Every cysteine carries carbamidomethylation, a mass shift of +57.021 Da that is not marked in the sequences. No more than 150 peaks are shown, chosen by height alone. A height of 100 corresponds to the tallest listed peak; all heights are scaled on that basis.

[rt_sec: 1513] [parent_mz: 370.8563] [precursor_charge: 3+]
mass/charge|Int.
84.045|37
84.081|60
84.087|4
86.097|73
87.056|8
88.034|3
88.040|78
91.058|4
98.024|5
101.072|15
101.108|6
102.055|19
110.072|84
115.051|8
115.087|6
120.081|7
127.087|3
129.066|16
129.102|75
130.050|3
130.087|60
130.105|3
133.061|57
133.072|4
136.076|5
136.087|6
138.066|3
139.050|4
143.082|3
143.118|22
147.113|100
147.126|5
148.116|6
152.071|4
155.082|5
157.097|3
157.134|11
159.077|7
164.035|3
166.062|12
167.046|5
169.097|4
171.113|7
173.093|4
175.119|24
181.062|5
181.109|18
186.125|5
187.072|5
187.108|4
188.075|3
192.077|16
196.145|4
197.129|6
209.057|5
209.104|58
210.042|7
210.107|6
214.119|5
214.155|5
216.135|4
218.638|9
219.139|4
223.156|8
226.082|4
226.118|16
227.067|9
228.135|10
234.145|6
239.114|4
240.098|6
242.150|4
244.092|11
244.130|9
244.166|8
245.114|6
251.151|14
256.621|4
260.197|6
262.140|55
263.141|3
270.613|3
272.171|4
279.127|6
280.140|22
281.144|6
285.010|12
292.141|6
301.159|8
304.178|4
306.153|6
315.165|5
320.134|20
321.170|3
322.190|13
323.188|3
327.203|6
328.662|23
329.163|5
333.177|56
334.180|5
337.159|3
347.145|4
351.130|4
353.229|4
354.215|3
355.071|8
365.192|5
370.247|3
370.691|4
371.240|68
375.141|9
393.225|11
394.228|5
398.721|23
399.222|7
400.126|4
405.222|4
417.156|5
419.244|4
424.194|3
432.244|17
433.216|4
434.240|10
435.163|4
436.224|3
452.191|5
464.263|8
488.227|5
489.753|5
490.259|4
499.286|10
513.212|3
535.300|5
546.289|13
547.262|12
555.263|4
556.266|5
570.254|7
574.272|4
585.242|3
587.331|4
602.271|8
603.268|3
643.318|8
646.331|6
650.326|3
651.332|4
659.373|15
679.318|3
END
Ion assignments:
84.045 → Q-NH3 immonium
84.081 → K-NH3 immonium
86.097 → L/I immonium
87.056 → N immonium
88.040 → a1
101.072 → Q immonium
101.108 → K immonium
110.072 → H immonium
129.102 → y1-H2O
130.087 → y1-NH3
130.105 → y1-H2O M+1
143.118 → int(VA-CO)
147.113 → y1
148.116 → y1 M+1
159.077 → int(AD-CO)
171.113 → int(VA)
181.109 → int(AH-CO)
186.125 → int(NV-CO)
187.072 → int(AD)
209.104 → int(AH)
210.107 → int(AH) M+1
214.119 → int(NV)
223.156 → int(HL-CO)
226.082 → b2-H2O
227.067 → b2-NH3
228.135 → int(LN)
244.092 → b2
244.130 → y2-H2O
245.114 → y2-NH3
251.151 → int(HL)
262.140 → y2
263.141 → y2 M+1
315.165 → y3-H2O
322.190 → int(AHL)
327.203 → int(LNV)
333.177 → y3
334.180 → y3 M+1
365.192 → int(HLN)
398.721 → y7²⁺
399.222 → y7²⁺ M+1
424.194 → a4
432.244 → y4
434.240 → y8²⁺
435.163 → b4-NH3
452.191 → b4
464.263 → int(HLNV)
489.753 → y9-NH3²⁺
490.259 → y9-NH3²⁺ M+1
546.289 → y5
547.262 → b5-H2O
659.373 → y6
679.318 → b6
What it could be:
- DQAHLNVADK - 99%
Mods: none | Precursor error: +0.5 ppm | Source protein: Succinate dehydrogenase [ubiquinone] flavoprotein subunit, mitochondrial (sdha-1, Q09508) | Protein positions: 527-536 | Species: Caenorhabditis elegans | Neutral mass: 1109.547 Da | Residues whose order the peaks leave open: D1-Q2

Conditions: The study covers Caenorhabditis elegans and Homo sapiens. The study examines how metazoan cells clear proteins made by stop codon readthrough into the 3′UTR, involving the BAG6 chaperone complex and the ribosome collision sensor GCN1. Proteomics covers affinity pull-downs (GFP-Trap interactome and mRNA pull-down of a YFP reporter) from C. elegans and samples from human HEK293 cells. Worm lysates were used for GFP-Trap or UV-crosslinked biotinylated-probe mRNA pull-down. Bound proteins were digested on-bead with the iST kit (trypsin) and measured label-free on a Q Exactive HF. The digest was prepared with trypsin. These are HCD spectra acquired on Q Exactive HF.